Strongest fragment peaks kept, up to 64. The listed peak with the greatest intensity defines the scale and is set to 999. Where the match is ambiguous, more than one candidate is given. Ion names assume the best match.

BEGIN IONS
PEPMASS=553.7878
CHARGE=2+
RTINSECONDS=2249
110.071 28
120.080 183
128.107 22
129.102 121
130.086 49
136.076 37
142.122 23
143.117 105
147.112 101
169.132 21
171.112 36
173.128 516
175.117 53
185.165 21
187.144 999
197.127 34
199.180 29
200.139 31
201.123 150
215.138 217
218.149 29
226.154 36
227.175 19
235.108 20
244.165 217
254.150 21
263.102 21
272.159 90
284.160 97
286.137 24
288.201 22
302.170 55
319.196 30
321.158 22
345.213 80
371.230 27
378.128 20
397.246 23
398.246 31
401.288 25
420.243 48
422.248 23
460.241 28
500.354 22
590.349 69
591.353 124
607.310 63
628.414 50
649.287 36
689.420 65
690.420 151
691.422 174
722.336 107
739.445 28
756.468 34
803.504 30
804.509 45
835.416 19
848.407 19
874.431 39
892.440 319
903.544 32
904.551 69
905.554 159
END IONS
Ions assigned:
y1: 147.112
y2: 244.165
y3: 345.213
y4: 460.241
y5: 607.310
y6: 722.336
y7: 835.416
y8: 892.440
b2: 215.138
b3: 272.159
y1-18: 129.102
y1-17: 130.086
y2-18: 226.154
y8-18: 874.431
b2-18: 197.127
b3-18: 254.150
a2: 187.144
LG-28 internal: 143.117
LG internal: 171.112
DF-28 internal: 235.108
DF internal: 263.102
GID internal: 286.137
DFD internal: 378.128
imm(F): 120.080
Peptide call: TLGIDFDTPK, confident, 99%
Molecular formula: C50H79N11O17; Monoisotopic mass: 1105.5655 Da; Intensity explained: 54%; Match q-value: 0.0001; Observed mass: 1105.561 Da; Order taken from the database: T1-L2
Probable co-eluting peptide: SITIVGITTAK, 2+, precursor 552.34. Ions: b2 201.123, y2 218.149, b3 302.170, y3 319.196, y4 420.243, y6 590.349, y7 689.420, y9 903.544

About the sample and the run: Protein cleavage by trypsin. Instrument and fragmentation method: Orbitrap Exploris 480, HCD.